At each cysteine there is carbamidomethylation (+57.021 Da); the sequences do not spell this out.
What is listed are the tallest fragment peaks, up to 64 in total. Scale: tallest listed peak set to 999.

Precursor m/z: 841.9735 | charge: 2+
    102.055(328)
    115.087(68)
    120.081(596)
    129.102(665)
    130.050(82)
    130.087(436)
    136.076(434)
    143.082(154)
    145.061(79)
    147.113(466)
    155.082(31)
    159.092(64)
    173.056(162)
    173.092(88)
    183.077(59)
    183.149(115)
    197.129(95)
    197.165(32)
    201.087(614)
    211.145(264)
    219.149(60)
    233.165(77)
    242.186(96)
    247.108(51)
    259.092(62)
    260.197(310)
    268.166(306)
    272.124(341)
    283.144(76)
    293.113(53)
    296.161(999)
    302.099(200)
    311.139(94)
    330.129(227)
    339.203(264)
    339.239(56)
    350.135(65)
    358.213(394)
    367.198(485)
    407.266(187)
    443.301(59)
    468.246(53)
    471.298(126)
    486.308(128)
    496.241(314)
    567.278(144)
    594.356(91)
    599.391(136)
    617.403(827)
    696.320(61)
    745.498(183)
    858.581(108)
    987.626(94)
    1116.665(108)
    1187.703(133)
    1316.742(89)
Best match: [-17.0265]-QLAAEAEELKPLFLK (prob. 0.99)
Matched intensity: 85%; Cleavages seen: 11 of 14; From protein: Sterol O-acyltransferase 1 (Soat1, O70536); Location: 48-62; Protein's organism: Rattus norvegicus; Neutral mass: 1681.932 Da; Residues whose order the peaks leave open: Q1-A3, P11-L12
Annotation: 147.113 -> y1 | 260.197 -> y2 | 407.266 -> y3 | 617.403 -> y5 | 745.498 -> y6 | 858.581 -> y7 | 987.626 -> y8 | 1116.665 -> y9 | 1187.703 -> y10 | 594.356 -> y10²⁺ | 1316.742 -> y11 | 296.161 -> b3 | 367.198 -> b4 | 496.241 -> b5 | 567.278 -> b6 | 696.320 -> b7 | 129.102 -> y1-H2O | 130.087 -> y1-NH3 | 242.186 -> y2-H2O | 197.129 -> a2 | 268.166 -> a3 | 339.203 -> a4 | 468.246 -> a5 | 115.087 -> int. AA-CO | 143.082 -> int. AA | 173.092 -> int. AE-CO | 183.077 -> int. AE-H2O | 183.149 -> int. PL-CO | 201.087 -> int. AE | 211.145 -> int. PL | 259.092 -> int. EE | 272.124 -> int. AAE | 330.129 -> int. EAE | 339.239 -> int. LKP | 358.213 -> int. PLF | 471.298 -> int. PLFL | 486.308 -> int. KPLF | 102.055 -> imm. E | 120.081 -> imm. F

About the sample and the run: Species of origin: Rattus norvegicus. The study defines the protein composition of scent marks deposited by female rats and compares it with voided urine and clitoral gland extracts to identify the tissue origin of scent proteins. Samples come from Brown Norway and Wistar Han laboratory females and from wild-caught females, and were analysed by label-free quantitative proteomics. Sample details: method: nanoLC-MS/MS, data-dependent acquisition, label-free. The enzyme used for digestion was trypsin.